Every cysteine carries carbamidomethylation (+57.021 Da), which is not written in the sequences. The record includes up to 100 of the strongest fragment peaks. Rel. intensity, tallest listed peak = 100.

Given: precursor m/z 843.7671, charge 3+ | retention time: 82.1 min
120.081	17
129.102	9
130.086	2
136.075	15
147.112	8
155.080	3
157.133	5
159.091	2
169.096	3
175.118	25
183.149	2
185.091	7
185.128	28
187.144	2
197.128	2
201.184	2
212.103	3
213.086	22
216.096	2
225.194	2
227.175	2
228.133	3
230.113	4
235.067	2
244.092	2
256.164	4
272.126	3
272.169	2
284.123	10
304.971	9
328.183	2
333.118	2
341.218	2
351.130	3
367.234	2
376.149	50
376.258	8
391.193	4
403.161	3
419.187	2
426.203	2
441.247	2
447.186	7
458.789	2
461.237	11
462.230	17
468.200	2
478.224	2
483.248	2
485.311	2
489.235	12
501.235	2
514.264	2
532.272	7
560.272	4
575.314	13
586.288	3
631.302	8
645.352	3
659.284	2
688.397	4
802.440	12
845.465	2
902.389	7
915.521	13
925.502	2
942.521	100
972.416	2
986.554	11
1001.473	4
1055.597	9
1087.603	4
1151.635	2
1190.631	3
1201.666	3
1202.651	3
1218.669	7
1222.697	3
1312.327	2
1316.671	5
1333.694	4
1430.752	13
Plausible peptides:
  LTQNADCVVVLDNTALNLIATDR (confidence 0.99)
Formula: C106H181N31O38S | Calculated mass: 2528.2905 Da | Precursor mass error: -4.3 ppm | Cleavages seen: 13 of 22 | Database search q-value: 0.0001 | Protein: Tubulin gamma-1 chain (Tubg1, P83887) | Position in protein: 195-217 | Species: Mus musculus | Observed mass: 2528.279 Da | Order taken from the database: L1-V8, V10-L11, T21-D22
Peak labels:
175.118 y1+
391.193 y3+
462.230 y4+
575.314 y5+
688.397 y6+
802.440 y7+
915.521 y8+
986.554 y9+
1087.603 y10+
1201.666 y11+
1316.671 y12+
902.389 b8+
1001.473 b9+
197.128 b2-H2O+
187.144 a2+
341.218 int. LNL

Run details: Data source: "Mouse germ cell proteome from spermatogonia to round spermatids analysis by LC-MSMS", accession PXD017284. This sample is of Mus musculus origin. Sample details: material: male germ cells; fraction: fraction 3. Cleaved with trypsin. How were the spectra acquired? On Q Exactive HF, using HCD.